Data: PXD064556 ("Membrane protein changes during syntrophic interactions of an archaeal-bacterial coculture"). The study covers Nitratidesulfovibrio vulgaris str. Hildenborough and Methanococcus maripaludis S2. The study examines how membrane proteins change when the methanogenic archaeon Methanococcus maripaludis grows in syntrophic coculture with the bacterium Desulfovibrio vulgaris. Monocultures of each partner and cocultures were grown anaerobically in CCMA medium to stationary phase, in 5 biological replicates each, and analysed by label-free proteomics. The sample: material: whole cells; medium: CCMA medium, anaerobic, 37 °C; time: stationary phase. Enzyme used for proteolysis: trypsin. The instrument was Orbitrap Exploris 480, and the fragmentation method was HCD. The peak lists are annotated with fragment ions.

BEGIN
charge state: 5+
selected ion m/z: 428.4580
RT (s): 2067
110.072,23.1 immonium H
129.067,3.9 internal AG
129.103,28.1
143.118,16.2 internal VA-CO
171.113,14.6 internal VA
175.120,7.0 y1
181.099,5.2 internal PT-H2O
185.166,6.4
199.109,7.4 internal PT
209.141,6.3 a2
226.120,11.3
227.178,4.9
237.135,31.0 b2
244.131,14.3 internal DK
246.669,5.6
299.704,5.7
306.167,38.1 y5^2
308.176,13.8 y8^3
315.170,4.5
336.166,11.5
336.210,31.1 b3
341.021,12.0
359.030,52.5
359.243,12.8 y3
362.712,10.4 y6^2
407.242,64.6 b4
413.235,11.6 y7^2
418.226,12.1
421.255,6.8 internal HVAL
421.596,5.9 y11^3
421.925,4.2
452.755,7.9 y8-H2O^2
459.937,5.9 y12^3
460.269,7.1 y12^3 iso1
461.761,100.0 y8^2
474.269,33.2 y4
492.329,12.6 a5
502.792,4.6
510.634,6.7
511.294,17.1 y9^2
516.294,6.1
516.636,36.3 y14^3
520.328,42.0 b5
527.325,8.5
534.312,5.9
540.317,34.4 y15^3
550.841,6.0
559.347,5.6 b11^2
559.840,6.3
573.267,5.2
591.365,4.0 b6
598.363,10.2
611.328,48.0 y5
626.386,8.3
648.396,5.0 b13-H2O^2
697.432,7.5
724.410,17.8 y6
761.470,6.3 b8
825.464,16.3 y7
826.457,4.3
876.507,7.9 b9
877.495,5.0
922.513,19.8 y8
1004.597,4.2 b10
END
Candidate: VHVALAGLDKLVPTLHDALR, 0.99
Theoretical neutral mass: 2137.2372 Da | Explained intensity: 76% | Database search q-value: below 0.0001 | Source protein: Iron-sulfur cluster-binding protein (DVU_3033, Q726S3)